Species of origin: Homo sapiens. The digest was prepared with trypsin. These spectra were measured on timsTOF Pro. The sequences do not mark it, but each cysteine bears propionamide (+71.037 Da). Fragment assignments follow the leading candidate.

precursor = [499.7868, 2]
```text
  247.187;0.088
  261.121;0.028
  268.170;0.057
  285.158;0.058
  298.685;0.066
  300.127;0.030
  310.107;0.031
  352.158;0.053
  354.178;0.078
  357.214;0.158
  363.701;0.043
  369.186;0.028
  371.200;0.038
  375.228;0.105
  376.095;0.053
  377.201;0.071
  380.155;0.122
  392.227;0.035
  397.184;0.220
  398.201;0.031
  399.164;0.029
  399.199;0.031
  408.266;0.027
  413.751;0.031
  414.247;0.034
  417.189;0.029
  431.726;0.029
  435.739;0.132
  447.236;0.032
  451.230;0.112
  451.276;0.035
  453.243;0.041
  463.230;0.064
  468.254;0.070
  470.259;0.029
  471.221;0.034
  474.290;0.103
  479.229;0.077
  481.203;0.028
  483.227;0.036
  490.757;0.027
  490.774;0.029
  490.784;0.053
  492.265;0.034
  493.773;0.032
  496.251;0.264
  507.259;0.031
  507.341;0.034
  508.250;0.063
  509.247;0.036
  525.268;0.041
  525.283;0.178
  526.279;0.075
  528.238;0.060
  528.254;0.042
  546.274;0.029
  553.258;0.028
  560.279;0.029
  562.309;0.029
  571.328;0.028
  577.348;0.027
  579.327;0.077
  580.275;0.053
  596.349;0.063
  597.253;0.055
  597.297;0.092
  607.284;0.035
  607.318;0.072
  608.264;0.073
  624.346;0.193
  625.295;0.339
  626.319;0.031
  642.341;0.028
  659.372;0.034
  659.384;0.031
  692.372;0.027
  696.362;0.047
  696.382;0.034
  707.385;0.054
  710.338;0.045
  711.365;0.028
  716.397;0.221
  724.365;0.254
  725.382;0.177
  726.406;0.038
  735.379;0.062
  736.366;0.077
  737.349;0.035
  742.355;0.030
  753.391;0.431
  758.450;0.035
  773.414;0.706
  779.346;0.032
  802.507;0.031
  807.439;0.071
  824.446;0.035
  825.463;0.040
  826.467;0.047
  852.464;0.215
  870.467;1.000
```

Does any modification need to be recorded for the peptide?
No, there is none to report.

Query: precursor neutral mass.
The expression (m/z − 1.00728) × 2 evaluates to 997.559 Da.

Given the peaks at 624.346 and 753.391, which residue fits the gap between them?
The residue matching the gap of 129.045 is glutamate (E), residue mass 129.043.

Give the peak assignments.
y3 +EVK	375.23
y4 +V	474.29
y6 +GQ	659.37
y7 +G	716.40
y8 +G	773.41
y9 +P	870.47
y9^2	435.74
b6	525.28
b7 +V	624.35
b8 +E	753.39
b8^2	377.20
b9 +V	852.46
y3-H2O	357.21
y6-NH3	642.34
b6-H2O	507.26
b6-NH3	508.25
b7-NH3	607.32
b8-H2O	735.38
b8-NH3	736.37
a7	596.35
prec-H2O^2	490.78
internal GQV	285.16
internal PGGGQ	397.18
internal PGGGQV	496.25

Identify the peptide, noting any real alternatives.
1) KPGGGQVEVK (prob. 99%)

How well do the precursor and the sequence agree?
The calculated m/z equals 499.7851; accordingly, the error equals +3.4 ppm.

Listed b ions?
b6, b7, b8 and b9.

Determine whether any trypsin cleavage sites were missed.
Missed cleavages: none.

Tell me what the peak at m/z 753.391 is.
What appears at m/z 753.391 is b8, namely the first 8 residues (KPGGGQVE), charge 1+.